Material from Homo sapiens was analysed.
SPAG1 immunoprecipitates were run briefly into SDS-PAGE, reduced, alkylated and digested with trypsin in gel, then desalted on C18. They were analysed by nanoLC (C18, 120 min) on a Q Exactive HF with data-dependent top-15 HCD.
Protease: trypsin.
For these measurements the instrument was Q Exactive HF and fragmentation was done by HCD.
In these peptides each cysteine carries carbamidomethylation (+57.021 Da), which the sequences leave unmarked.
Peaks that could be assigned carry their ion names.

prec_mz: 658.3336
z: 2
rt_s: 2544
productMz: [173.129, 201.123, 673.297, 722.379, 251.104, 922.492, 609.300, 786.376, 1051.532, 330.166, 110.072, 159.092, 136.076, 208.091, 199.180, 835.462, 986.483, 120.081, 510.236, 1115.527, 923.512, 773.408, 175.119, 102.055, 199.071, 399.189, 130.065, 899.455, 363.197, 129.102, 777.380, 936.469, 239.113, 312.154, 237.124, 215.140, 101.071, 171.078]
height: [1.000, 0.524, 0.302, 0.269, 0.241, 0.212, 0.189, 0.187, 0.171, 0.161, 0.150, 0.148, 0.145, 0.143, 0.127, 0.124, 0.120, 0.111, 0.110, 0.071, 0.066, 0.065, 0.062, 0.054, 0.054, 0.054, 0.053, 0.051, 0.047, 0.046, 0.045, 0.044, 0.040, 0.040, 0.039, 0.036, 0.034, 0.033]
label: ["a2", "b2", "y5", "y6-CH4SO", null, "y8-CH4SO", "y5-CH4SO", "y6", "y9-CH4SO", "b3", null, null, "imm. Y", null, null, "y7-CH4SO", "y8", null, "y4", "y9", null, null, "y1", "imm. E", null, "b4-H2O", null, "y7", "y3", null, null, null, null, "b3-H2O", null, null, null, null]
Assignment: SLESLIYM[Oxidation]STR
Reliability: 0.99
PTMs: oxidation on M8
Bond coverage: 8 of 10
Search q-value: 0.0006
Protein match: Sciellin (SCEL, O95171)
Position in protein: 289-299
Organism: Homo sapiens